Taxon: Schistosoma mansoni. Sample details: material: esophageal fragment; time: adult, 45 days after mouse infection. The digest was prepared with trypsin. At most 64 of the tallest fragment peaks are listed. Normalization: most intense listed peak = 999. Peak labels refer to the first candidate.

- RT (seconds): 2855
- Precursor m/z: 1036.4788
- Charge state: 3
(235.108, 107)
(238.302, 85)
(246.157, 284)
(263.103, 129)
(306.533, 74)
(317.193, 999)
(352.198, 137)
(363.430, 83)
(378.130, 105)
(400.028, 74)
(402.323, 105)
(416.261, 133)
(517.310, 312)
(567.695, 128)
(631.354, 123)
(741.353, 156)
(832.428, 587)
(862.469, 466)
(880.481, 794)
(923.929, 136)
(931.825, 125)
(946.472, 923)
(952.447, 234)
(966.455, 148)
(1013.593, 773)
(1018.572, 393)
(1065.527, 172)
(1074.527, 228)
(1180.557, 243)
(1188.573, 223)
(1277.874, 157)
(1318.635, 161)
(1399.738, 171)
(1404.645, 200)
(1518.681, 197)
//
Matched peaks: DF-CO internal at 235.11 | y(2) at 246.16 | DF internal at 263.10 | y(3) at 317.19 | b(3) at 352.20 | DFD internal at 378.13 | y(4) at 416.26 | y(5) at 517.31 | y(6) at 631.35 | b(7) at 741.35 | y(8) at 832.43 | y(9) at 946.47 | b(9) at 952.45 | b(10) at 1065.53 | y(10) at 1074.53 | b(11) at 1180.56 | y(11) at 1188.57 | y(14) at 1518.68
Proposed peptide: TIHSTNSPNIDFDFDTNNQNSNNTVAAR
Confidence: 0.99
Mods: none
Molecular formula: C128H195N41O50
Error: +5.4 ppm
Bonds covered: 15 of 27
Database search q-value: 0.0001
Observed mass: 3106.415 Da
Residues whose order the peaks leave open: T1-H3, S4-S7, P8-N9, F12-F14, D15-N17, S21-N22, A27-R28